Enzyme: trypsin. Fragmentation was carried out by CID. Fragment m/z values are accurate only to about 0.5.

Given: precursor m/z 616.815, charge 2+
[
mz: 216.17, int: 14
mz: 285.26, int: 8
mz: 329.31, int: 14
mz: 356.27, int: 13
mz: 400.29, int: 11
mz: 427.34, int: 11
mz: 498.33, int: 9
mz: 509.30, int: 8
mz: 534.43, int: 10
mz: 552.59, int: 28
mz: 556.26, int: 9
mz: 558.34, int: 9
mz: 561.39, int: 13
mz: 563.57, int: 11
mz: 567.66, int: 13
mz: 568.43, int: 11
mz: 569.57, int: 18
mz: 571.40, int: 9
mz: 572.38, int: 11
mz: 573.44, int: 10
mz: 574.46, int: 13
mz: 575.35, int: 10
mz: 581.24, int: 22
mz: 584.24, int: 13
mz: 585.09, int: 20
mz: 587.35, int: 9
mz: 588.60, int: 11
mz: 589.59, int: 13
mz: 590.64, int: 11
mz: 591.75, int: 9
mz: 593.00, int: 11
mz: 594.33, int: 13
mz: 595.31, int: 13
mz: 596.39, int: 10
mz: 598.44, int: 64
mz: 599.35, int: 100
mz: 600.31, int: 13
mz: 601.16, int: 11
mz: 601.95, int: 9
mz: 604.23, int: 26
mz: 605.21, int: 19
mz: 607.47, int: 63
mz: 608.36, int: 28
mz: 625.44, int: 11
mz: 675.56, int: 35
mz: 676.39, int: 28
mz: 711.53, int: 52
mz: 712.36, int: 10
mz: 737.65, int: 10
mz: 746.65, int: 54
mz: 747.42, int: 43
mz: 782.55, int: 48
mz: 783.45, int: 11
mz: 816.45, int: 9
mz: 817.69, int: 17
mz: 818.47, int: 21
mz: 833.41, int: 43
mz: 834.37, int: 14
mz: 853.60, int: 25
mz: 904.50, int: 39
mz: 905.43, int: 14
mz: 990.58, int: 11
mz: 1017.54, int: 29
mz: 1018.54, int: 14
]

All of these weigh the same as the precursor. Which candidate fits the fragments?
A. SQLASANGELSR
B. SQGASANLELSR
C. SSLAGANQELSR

A
The number of matched b and y ions is 12 for A, 4 for B and 4 for C.

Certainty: 99%
Assignments: 607.47 p-H2O(2+) | 746.65 y7 | 711.53 b8-H2O | 833.41 y8 | 904.50 y9 | 675.56 y6 | 1017.54 y10 | 834.37 y8 iso1 | 329.31 b3 | 1018.54 y10 iso1 | 216.17 b2 | 905.43 y9 iso1 | 561.39 y5 | 400.29 b4 | 558.34 b6 | 509.30 y10(2+)